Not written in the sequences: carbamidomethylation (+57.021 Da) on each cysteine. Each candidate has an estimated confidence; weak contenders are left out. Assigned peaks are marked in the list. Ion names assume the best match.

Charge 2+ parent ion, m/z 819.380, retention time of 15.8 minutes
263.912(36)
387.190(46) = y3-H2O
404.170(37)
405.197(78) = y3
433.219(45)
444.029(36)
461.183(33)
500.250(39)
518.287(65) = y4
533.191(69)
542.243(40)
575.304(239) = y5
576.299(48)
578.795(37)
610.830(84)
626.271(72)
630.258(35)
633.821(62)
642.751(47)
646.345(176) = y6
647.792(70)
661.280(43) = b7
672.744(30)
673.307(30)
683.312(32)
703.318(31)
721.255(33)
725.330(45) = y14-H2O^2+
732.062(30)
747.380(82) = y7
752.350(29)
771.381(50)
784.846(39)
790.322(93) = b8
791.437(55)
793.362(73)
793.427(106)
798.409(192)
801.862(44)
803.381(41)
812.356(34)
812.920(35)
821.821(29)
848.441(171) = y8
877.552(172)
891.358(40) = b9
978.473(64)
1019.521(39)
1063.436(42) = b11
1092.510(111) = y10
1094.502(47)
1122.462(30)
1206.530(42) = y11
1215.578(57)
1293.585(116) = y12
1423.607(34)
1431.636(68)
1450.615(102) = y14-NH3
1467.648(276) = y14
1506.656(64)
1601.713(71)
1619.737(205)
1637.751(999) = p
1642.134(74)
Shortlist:
- AVSSSNDETTAGIEEK 99%
Bond coverage: 11 of 15 | Source protein: Outer membrane protein beta-barrel domain-containing protein (SAMN05444388_101417, O30488) | Location: 69-84 | Taxon: Flavobacterium johnsoniae | Cleavage: one end was not made by the enzyme | Residues the ladder does not order: A1-V2, E14-K16

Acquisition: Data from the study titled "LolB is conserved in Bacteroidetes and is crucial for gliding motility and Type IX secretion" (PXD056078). Species: Flavobacterium johnsoniae. Digest: trypsin. Measurements were performed with timsTOF Pro as the instrument.